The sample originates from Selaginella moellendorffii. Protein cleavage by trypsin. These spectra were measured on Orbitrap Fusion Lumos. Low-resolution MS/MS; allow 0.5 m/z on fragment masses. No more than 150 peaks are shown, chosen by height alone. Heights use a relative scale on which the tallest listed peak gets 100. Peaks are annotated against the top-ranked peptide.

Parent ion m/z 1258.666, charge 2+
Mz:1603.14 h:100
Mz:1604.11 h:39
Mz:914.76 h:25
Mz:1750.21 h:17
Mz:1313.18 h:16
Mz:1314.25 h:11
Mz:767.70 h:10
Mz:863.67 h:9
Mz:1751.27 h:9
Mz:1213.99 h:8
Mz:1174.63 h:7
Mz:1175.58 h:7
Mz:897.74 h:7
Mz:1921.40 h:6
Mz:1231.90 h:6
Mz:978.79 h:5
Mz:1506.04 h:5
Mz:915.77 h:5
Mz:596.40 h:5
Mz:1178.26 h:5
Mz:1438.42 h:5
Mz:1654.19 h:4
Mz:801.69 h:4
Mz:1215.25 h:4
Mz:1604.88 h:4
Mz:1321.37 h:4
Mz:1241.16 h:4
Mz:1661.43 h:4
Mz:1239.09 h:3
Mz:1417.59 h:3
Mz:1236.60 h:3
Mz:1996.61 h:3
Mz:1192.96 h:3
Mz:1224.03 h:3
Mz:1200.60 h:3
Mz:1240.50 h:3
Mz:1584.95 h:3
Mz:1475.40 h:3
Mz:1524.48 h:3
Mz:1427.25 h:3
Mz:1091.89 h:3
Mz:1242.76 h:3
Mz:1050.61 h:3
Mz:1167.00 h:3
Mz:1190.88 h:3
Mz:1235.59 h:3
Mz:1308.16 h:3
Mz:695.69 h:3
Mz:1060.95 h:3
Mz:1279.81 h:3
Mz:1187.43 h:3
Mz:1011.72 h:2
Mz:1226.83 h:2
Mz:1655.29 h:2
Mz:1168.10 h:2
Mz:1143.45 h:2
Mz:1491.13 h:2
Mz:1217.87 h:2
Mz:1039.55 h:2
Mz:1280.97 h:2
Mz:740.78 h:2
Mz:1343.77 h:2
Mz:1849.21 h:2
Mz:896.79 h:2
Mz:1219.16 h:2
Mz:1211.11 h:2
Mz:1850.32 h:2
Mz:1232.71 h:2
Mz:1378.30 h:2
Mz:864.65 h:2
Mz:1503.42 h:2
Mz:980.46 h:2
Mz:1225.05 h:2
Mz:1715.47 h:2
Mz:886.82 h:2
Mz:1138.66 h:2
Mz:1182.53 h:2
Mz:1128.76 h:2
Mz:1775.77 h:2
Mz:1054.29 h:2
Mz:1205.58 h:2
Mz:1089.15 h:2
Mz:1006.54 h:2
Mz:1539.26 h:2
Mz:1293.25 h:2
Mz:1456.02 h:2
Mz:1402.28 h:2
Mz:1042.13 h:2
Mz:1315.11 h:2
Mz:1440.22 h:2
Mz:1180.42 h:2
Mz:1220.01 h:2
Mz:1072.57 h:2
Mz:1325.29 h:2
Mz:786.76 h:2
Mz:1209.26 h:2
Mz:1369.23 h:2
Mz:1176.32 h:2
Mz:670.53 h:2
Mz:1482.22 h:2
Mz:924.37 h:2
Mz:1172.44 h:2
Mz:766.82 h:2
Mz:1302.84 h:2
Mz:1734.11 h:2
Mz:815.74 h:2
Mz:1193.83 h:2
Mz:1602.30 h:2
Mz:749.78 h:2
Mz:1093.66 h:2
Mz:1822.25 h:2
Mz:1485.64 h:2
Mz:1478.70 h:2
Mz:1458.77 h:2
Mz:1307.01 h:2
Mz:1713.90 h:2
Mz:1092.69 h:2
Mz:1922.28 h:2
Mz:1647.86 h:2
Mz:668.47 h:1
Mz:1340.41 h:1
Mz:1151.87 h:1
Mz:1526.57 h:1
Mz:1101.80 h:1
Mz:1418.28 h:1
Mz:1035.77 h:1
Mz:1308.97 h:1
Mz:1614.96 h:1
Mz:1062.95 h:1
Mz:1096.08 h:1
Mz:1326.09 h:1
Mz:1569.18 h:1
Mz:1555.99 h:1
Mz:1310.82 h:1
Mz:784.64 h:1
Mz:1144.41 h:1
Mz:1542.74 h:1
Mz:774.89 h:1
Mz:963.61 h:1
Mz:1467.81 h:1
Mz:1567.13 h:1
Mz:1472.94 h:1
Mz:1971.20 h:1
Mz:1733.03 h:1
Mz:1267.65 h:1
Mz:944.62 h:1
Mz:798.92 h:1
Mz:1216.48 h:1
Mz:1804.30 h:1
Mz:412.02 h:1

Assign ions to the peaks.
* 596.40 = y5
* 695.69 = y6
* 767.70 = b7
* 863.67 = y8
* 864.65 = y8 M+1
* 896.79 = b8-H2O
* 897.74 = b8-NH3
* 914.76 = b8
* 915.77 = b8 M+1
* 978.79 = y9
* 1011.72 = b9
* 1167.00 = y21 2+
* 1192.96 = y11
* 1193.83 = y11 M+1
* 1279.81 = y12
* 1280.97 = y12 M+1
* 1506.04 = y14
* 1584.95 = y15-H2O
* 1603.14 = y15
* 1604.11 = y15 M+1
* 1654.19 = b15
* 1655.29 = b15 M+1
* 1750.21 = y16
* 1849.21 = y17
* 1850.32 = y17 M+1
* 1921.40 = b18
* 1922.28 = b18 M+1

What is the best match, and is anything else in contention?
AIQLLEVFPPESTLDPAVYGTQK
ID confidence: confident

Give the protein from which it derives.
Lipoxygenase (SELMODRAFT_170977, D8RF95), residues 359 to 381 (other genes whose proteins hold it: 1).